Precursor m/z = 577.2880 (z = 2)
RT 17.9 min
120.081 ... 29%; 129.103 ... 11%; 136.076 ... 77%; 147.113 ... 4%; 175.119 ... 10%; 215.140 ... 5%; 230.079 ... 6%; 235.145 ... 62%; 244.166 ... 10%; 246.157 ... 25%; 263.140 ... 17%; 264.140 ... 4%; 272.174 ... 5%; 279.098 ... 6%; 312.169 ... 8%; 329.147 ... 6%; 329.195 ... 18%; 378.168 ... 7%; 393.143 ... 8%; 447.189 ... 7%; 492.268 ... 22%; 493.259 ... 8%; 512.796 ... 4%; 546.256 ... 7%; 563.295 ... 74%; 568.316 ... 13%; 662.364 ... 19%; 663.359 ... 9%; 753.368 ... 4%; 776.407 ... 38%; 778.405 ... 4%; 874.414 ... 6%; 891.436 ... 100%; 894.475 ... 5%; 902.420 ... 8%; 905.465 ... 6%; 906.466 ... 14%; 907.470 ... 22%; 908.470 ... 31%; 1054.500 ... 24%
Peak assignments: 136.076: Imm-Y, 175.119: y1, 230.079: internal DN, 235.145: a2, 263.140: b2, 272.174: y2, 279.098: internal YD, 312.169: y3-NH3, 329.147: internal DNV, 329.195: y3, 378.168: b3, 393.143: internal YDN, 563.295: y5, 662.364: y6, 776.407: y7, 874.414: y8-NH3, 891.436: y8, 1054.500: y9
ID: VYDNVAYGPR (confidence 99%)
Modified residues: none | Molecular formula: C52H76N14O16 | Error: +4.4 ppm | Share of listed intensity explained: 66% | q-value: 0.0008 | Termini: one end was not made by the enzyme | Order not fixed by the main ion series: A6-Y7

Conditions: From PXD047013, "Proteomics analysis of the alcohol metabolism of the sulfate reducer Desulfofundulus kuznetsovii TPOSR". The sample originates from Desulfofundulus sp. TPOSR. Sample details: strain: TPOSR (DSM 110707); genome: GCF_011393055.1; material: cells; treatment: lactate (20 mM) as electron donor; time: mid-exponential phase. Digestion protease: trypsin. MS instrument: Orbitrap Exploris 480 | fragmentation: HCD.